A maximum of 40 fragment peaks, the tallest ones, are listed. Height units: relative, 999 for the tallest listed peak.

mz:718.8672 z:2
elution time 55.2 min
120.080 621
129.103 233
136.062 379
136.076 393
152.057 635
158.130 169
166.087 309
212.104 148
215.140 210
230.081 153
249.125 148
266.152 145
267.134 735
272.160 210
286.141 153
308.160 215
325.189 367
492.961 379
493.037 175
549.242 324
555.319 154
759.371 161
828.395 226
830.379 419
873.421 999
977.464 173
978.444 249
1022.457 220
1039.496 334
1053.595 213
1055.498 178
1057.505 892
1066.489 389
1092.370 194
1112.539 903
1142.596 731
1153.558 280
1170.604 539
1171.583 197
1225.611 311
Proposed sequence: NPIGGRYDPSLTF
Certainty: firm
Competing matches: none found
PTMs: none
Elemental formula: C65H97N17O20
Calculated monoisotopic mass: 1435.7096 Da
Precursor mass error: +7.1 ppm
Share of listed intensity explained: 60%
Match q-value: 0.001
From protein: DNA replication licensing factor MCM2 (MCM2, P49736)
Precursor neutral mass: 1435.720 Da
What each peak is: 166.087 [y(1)]; 267.134 [y(2)]; 1055.498 [y(9)]; 1112.539 [y(10)]; 1225.611 [y(11)]; 212.104 [b(2)]; 325.189 [b(3)]; 873.421 [b(8)]; 1057.505 [b(10)]; 1170.604 [b(11)]; 249.125 [y(2)-H2O]; 308.160 [b(3)-NH3]; 1039.496 [b(10)-H2O]; 1153.558 [b(11)-NH3]; 1142.596 [a(11)]; 215.140 [LT internal]; 120.080 [imm(F)]; 136.076 [imm(Y)]

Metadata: Taxon: Homo sapiens. Sample conditions: strain: C1R.B*35:01; material: B-lymphoblastoid cells; genotype: transfected with HLA-B*35:01; treatment: uninfected; extract: HLA class I peptides immunopurified with W6/32 antibody; fraction: pool 3. Digestion protocol: none (no protease). Note that the instrument was Q Exactive.